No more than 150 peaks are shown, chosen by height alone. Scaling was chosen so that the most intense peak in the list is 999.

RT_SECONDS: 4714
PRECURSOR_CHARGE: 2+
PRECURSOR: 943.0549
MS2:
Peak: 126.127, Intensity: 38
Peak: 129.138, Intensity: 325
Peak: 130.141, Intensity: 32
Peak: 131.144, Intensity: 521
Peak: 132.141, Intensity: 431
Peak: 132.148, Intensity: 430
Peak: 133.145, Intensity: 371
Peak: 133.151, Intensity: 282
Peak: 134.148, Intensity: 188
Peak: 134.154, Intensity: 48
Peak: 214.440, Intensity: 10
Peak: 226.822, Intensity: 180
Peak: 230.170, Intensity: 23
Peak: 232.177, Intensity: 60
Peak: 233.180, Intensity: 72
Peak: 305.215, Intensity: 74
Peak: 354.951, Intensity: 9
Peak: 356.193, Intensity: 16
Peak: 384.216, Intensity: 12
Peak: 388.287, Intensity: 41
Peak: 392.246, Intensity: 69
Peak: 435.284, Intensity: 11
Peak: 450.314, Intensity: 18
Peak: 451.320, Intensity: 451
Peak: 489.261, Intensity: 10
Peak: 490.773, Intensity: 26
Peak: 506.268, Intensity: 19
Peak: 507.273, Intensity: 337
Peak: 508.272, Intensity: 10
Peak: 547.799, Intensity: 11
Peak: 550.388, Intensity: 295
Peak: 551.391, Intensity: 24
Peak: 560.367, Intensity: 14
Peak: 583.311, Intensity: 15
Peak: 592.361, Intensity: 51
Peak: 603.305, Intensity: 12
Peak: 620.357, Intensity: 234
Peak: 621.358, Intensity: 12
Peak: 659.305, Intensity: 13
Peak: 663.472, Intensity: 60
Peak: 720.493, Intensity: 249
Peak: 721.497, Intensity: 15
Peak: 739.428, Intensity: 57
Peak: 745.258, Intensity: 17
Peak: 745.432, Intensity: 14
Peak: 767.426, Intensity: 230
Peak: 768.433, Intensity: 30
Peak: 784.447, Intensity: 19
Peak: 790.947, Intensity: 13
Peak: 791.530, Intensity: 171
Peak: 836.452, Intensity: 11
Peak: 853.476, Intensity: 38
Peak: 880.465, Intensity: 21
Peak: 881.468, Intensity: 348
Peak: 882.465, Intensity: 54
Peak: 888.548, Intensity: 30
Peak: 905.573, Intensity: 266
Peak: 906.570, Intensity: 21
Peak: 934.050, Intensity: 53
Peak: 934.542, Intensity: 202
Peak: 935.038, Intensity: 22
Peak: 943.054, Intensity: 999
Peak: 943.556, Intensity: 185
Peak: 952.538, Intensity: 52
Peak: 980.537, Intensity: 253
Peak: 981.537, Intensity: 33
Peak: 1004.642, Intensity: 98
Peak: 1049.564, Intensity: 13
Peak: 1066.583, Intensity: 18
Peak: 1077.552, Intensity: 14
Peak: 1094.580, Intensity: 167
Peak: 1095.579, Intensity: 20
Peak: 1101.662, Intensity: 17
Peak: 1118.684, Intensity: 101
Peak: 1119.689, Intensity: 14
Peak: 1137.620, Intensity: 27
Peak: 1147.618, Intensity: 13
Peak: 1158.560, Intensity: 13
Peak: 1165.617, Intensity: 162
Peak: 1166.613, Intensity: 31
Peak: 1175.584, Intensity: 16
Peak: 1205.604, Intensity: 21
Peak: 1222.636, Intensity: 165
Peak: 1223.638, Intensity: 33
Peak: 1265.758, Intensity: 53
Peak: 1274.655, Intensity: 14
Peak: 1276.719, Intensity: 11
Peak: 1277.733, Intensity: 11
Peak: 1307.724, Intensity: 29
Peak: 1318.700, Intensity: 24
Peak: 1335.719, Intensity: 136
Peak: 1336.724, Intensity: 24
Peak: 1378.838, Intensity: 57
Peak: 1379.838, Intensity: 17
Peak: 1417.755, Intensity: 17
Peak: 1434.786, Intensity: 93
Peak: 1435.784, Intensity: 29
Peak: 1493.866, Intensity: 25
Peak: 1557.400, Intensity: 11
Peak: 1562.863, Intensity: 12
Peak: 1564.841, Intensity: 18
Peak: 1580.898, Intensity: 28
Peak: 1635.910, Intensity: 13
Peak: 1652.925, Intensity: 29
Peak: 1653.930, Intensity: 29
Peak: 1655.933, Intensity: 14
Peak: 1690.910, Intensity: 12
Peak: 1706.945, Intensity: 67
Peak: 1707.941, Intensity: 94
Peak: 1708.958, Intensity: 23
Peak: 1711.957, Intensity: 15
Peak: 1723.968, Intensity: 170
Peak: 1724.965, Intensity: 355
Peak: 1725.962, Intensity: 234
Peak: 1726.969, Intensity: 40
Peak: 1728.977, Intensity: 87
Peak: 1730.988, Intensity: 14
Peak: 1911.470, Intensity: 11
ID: (tmtpro)-SDLFNVNAGIVK(tmtpro)
Probability correct: 99%
Modifications: a TMTpro tag on the N-terminus and a TMTpro tag on K12
Elemental formula: C73[13C]14H143N17[15N]4O24
Monoisotopic mass: 1884.0966 Da
Precursor error: -0.7 ppm
Matched intensity: 82%
Peaks accounted for:
126.13  tag reporter
129.14  tag reporter
130.14  tag reporter
131.14  tag reporter
132.14  tag reporter
132.15  tag reporter
133.15  tag reporter
133.15  tag reporter
134.15  tag reporter
134.15  tag reporter
305.22  intact tag
356.19  int. NAGI
392.25  b1
451.32  y1
489.26  b2-H2O
507.27  b2
508.27  b2 M+1
550.39  y2
551.39  y2 M+1
592.36  a3
620.36  b3
621.36  b3 M+1
663.47  y3
720.49  y4
721.50  y4 M+1
739.43  a4
767.43  b4
768.43  b4 M+1
791.53  y5
853.48  a5
881.47  b5
882.47  b5 M+1
888.55  y6-NH3
905.57  y6
906.57  y6 M+1
934.05  p-H2O++
934.54  p-NH3++
935.04  p-NH3++ M+1
943.05  p++
943.56  p++ M+1
952.54  a6
980.54  b6
981.54  b6 M+1
1004.64  y7
1066.58  a7
1077.55  b7-NH3
1094.58  b7
1095.58  b7 M+1
1101.66  y8-NH3
1118.68  y8
1119.69  y8 M+1
1137.62  a8
1165.62  b8
1166.61  b8 M+1
1205.60  b9-NH3
1222.64  b9
1223.64  b9 M+1
1265.76  y9
1307.72  a10
1318.70  b10-NH3
1335.72  b10
1336.72  b10 M+1
1378.84  y10
1379.84  y10 M+1
1417.76  b11-NH3
1434.79  b11
1435.78  b11 M+1
1493.87  y11

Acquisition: Enzyme: trypsin. Analysis was carried out on Orbitrap Fusion Lumos.